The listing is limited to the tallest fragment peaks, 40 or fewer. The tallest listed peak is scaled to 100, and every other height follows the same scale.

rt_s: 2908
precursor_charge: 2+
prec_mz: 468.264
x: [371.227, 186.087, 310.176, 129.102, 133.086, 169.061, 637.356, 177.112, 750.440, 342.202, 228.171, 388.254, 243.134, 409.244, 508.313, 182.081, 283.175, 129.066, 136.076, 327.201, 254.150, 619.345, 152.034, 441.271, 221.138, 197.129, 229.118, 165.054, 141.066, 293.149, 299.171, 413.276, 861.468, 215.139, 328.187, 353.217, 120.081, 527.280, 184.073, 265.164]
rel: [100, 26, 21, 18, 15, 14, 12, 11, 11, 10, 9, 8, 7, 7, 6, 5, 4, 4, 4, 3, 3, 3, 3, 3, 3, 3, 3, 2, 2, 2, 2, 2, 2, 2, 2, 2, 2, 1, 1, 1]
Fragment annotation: 182.081 is y1 +Y | 310.176 is y2 +K | 409.244 is y3 +V | 508.313 is y4 +V | 637.356 is y5 +E | 750.440 is y6 +I | 186.087 is b2 +GQ | 299.171 is b3 +I | 527.280 is b5 +EV | 293.149 is y2-NH3 | 619.345 is y5-H2O | 861.468 is y7-NH3 | 169.061 is b2-NH3 | 328.187 is int. EVV | 342.202 is int. IEV | 441.271 is int. IEVV | 136.076 is imm. Y
Peptide: GQIEVVKY (confident, 99%)
Formula: C43H70N10O13 | Explained intensity: 38% | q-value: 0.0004 | Organism: Homo sapiens | Precursor neutral mass: 934.513 Da | Order taken from the database: G1-Q2

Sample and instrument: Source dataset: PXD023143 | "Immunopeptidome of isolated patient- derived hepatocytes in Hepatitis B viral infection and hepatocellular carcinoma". The material is from Homo sapiens. Proteolytic digestion was not part of the sample preparation. Spectra were acquired by HCD fragmentation; the instrument was Orbitrap Fusion Lumos.